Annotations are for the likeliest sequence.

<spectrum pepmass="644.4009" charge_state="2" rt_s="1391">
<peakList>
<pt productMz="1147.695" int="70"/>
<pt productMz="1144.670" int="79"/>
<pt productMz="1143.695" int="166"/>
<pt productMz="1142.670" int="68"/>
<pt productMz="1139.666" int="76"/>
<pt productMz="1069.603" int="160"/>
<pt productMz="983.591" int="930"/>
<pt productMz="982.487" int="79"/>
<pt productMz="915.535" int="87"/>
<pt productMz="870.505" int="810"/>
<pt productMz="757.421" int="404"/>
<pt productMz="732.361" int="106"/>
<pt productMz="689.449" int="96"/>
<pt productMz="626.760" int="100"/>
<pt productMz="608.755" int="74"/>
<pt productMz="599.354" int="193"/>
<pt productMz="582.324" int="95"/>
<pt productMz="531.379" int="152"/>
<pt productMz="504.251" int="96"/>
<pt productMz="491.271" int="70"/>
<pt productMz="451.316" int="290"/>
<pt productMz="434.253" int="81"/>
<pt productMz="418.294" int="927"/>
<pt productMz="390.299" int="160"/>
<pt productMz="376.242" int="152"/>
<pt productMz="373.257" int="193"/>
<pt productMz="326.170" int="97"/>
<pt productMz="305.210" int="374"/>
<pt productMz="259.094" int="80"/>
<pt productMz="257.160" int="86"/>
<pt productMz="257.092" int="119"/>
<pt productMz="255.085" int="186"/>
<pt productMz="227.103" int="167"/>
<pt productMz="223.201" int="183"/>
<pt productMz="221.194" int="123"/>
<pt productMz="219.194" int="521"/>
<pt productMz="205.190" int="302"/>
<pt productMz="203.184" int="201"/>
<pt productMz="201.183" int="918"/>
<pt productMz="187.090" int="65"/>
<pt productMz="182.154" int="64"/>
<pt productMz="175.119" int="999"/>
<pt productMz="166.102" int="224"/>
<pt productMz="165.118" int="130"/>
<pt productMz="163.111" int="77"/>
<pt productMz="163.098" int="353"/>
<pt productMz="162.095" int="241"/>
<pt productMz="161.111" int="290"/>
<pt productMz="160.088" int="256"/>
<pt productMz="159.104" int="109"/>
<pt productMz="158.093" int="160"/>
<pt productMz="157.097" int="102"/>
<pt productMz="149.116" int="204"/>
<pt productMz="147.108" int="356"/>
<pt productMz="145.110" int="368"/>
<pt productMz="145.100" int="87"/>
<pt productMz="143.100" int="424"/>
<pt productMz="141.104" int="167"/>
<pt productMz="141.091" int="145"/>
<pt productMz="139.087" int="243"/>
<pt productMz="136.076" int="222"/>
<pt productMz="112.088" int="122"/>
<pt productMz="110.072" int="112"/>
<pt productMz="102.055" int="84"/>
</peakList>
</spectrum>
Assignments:
m/z 175.12: y1 +R
m/z 373.26: y3 +VV
m/z 599.35: y5 +PE
m/z 757.42: y7 +GT
m/z 870.51: y8 +I
m/z 418.29: b1 +(+304.21)-I
m/z 531.38: b2 +I
m/z 689.45: b4 +GT
m/z 915.54: b6 +PE
m/z 158.09: y1-NH3
m/z 257.16: y2-NH3
m/z 582.32: y5-NH3
m/z 390.30: a1
m/z 326.17: internal-PEV
m/z 102.06: Imm-E
m/z 112.09: Imm-R-NH3
m/z 305.21: intact tag
Putative peptide: (+304.21)-IIGTPEVVR (prob. 99%)
PTMs: an iTRAQ 8-plex tag on the N-terminus; Elemental formula: C51[13C]7H102N15[15N]O16; Calculated mass: 1286.7865 Da; Intensity explained: 34%; Backbone bonds with an ion: 5 of 8; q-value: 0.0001; Organism: Acanthochromis polyacanthus; Residues whose order the peaks leave open: G3-T4, P5-E6

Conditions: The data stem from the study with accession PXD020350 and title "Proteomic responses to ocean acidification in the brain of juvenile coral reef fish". The sample material stems from Acanthochromis polyacanthus. The sample: material: whole brain; time: juvenile, 5 weeks old; extract: protein, tryptic peptides, SCX fractionated; mixed channels: control and elevated CO2 (short-term, long-term, inter-generational) for sensitive and tolerant parental phenotypes. Proteins were digested with trypsin. Instrument: Q Exactive HF.